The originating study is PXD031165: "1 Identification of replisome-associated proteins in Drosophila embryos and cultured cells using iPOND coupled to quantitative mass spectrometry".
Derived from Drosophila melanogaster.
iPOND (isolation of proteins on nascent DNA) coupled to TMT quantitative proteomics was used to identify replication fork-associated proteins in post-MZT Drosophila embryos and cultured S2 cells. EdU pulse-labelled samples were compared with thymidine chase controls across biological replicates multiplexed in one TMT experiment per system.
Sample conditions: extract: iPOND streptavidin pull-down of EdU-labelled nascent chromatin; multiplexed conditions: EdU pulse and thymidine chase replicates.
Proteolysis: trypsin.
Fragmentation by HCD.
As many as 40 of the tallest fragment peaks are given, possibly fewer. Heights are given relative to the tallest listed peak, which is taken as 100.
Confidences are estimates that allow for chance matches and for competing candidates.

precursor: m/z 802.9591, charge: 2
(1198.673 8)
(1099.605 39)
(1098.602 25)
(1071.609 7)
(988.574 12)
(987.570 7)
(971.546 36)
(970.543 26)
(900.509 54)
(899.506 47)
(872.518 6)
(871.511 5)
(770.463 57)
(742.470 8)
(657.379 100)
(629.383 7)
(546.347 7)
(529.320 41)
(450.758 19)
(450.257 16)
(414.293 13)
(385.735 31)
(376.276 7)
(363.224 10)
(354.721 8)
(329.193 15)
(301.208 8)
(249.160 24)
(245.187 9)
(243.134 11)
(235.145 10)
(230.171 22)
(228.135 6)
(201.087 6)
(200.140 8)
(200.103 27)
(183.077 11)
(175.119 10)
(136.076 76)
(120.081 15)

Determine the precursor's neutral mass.
That works out to 1603.904 Da: (m/z − 1.00728) × 2.

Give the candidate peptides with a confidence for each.
1. (tmt)-ALDQLEAQVYIL | firm

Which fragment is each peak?
immonium Y 136.08
internal EA-H2O 183.08
internal AQ 200.10
internal QV-CO 200.14
internal EA 201.09
internal QV 228.14
cleaved tag 230.17
internal LE 243.13
y2 245.19
b1 301.21
b2 414.29
b3 529.32
a4 629.38
b4 657.38
a5 742.47
b5 770.46
a6 871.51
a6+i 872.52
b6 899.51
b6+i 900.51
b7 970.54
b8 1098.60

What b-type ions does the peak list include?
b1, b2, b3, b4, b5, b6, b7 and b8.

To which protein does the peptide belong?
Elongation factor Tu (EfTuM, Q86NS6), residues 372 to 383 (shared; other genes: 1).

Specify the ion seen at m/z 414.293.
The signal at m/z 414.293 corresponds to b2, namely the first 2 residues (AL), charge 1+.